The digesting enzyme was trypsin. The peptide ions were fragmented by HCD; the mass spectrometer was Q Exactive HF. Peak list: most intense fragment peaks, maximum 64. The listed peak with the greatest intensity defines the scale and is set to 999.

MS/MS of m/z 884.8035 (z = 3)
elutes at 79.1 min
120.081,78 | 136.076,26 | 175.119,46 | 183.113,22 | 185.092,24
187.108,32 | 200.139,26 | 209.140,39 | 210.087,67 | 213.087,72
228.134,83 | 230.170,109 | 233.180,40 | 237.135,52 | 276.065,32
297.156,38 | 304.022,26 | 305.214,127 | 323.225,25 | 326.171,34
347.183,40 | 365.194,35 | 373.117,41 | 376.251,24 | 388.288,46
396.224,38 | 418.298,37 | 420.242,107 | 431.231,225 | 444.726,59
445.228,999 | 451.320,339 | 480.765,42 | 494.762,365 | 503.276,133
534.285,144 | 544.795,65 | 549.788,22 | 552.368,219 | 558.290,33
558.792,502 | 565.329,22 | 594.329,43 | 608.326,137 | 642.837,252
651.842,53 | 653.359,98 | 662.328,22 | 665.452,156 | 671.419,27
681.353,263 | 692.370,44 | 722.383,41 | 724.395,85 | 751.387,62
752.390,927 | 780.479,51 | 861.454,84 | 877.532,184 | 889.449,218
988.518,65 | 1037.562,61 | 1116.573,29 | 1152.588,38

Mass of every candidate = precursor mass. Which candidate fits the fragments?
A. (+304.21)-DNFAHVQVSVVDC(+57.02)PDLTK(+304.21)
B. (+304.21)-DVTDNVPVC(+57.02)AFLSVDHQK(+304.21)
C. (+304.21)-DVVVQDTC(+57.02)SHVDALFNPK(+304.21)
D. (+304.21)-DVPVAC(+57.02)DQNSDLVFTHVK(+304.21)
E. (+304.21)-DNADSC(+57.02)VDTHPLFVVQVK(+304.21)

A

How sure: 0.99
Fragment annotation:
- y1, 451.320
- y2, 552.368
- y3, 665.452
- y4, 780.479
- y5, 877.532
- y6, 1037.562
- y7, 1152.588
- b1, 420.242
- b2, 534.285
- b3, 681.353
- b4, 752.390
- b5, 889.449
- b5²⁺, 445.228
- b6, 988.518
- b6²⁺, 494.762
- b7, 1116.573
- b7²⁺, 558.792
- b8²⁺, 608.326
- b9²⁺, 651.842
- b7-H2O²⁺, 549.788
- b9-H2O²⁺, 642.837
- b10-H2O²⁺, 692.370
- a3, 653.359
- a4, 724.395
- a5, 861.454
- int(PD-CO), 185.092
- int(VS), 187.108
- int(VQ-CO), 200.139
- int(HV-CO), 209.140
- int(PD), 213.087
- int(VQ), 228.134
- int(HV), 237.135
- int(DC(+57.02)), 276.065
- int(PDL), 326.171
- int(HVQ), 365.194
- int(DC(+57.02)P), 373.117
- imm F, 120.081
- intact tag, 305.214